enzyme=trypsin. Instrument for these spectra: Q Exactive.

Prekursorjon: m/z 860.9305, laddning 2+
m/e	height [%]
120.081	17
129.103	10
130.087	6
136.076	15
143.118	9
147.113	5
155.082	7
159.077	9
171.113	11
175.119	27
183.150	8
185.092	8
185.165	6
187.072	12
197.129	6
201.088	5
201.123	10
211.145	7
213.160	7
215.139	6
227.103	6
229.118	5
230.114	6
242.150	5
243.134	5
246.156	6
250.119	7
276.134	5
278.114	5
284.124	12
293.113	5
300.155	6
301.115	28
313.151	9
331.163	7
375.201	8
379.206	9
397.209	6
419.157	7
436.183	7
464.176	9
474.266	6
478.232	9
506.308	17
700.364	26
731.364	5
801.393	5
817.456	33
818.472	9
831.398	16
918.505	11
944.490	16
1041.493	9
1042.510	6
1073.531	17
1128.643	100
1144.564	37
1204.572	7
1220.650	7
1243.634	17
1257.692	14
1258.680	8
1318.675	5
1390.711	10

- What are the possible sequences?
  TTQFVAELMPEIADR 0.99

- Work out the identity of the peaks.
  1144.564 is y10+ | 175.119 is y1+ | 700.364 is y6+ | 120.081 is F immonium | 1243.634 is y11+ | 1073.531 is y9+ | 944.490 is y8+ | 831.398 is y7+ | 1390.711 is y12+ | 478.232 is b4+ | 313.151 is b3-H2O+ | 375.201 is internal-QFV | 185.092 is b2-H2O+ | 331.163 is b3+ | 474.266 is y4+ | 300.155 is internal-VAE | 801.393 is y14-H2O++

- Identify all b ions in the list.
  b3 and b4.

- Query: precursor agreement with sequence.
  The error is -2.2 ppm, given a calculated m/z of 860.9324.

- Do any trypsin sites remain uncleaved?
  No, none.